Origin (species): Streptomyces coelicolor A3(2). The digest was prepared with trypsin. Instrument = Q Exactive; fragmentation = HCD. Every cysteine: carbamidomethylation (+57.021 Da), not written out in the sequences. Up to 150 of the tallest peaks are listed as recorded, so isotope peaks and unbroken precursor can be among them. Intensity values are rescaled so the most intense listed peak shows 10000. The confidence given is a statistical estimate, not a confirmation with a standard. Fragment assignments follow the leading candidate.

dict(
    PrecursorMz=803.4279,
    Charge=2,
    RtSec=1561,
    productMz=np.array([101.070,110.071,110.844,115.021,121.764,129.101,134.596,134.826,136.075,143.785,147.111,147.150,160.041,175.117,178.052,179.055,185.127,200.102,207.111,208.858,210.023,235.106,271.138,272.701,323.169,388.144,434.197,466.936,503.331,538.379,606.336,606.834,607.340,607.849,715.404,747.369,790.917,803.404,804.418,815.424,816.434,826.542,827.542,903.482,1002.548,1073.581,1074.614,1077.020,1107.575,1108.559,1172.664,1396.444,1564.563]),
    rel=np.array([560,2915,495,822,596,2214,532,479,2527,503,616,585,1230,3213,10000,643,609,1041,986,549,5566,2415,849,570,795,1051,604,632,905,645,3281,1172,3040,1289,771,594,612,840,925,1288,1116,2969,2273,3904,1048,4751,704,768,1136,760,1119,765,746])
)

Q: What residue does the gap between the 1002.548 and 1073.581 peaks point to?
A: The residue matching the gap of 71.033 is alanine (A), residue mass 71.037.

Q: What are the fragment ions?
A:
ion	m/z
immonium Q	101.07
immonium Y	136.08
y1	175.12
a2	207.11
b2	235.11
int AAQ	271.14
b4	434.20
y6	715.40
y8	903.48
y9	1002.55
y10	1073.58
y11	1172.66

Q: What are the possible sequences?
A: YAAQVAVSTPDSKLR
ID confidence: near certain, 99%
Alternatives: none

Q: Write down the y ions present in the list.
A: y1, y6, y8, y9, y10 and y11.

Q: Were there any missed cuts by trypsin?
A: It contains 1, located after K13.

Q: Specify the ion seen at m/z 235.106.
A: Ion b2 is the peak at m/z 235.106: the first 2 residues (YA), charge 1+.

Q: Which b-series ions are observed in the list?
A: b2 and b4.